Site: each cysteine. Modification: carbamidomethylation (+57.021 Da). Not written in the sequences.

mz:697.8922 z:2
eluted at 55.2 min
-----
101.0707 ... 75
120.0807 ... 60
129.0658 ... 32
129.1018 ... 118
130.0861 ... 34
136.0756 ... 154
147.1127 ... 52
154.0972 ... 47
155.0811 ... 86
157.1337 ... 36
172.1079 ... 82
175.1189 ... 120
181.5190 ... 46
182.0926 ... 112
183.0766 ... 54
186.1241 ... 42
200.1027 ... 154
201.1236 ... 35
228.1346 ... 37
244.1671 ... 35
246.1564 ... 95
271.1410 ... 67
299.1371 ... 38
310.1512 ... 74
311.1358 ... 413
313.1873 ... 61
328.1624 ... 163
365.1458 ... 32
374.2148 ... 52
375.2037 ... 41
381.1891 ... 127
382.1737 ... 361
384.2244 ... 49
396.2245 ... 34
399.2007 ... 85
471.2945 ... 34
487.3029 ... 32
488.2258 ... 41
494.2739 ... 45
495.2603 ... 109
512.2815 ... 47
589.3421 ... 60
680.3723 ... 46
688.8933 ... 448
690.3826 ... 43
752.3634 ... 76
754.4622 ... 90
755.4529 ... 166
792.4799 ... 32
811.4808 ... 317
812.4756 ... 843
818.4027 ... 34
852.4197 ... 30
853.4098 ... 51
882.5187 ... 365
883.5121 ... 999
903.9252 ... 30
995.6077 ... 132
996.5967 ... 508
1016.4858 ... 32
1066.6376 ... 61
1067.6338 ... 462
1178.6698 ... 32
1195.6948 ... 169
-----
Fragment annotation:
y1	175.1189
y2	246.1564
y3	375.2037
y7	755.4529
y8	812.4756
y9	883.5121
y10	996.5967
y11	1067.6338
y12	1195.6948
b2	200.1027
b3	328.1624
b4	399.2007
b5	512.2815
y12-NH3	1178.6698
b2-H2O	182.0926
b2-NH3	183.0766
b3-H2O	310.1512
b3-NH3	311.1358
b4-H2O	381.1891
b4-NH3	382.1737
b5-H2O	494.2739
b5-NH3	495.2603
a1	101.0707
a2	172.1079
prec-H2O^2	688.8933
internal AG	129.0658
internal AQA	271.1410
Candidate peptides:
1. QAQALAGGPLIQ(deam)AR | 80%

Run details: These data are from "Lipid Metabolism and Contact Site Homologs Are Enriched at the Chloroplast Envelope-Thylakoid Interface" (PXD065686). The sample comes from Lathyrus oleraceus. Sample conditions: material: chloroplast membrane fraction; extract: sucrose gradient membrane fraction, in-gel tryptic digest. Protein cleavage by trypsin. Which instrument? Orbitrap Eclipse.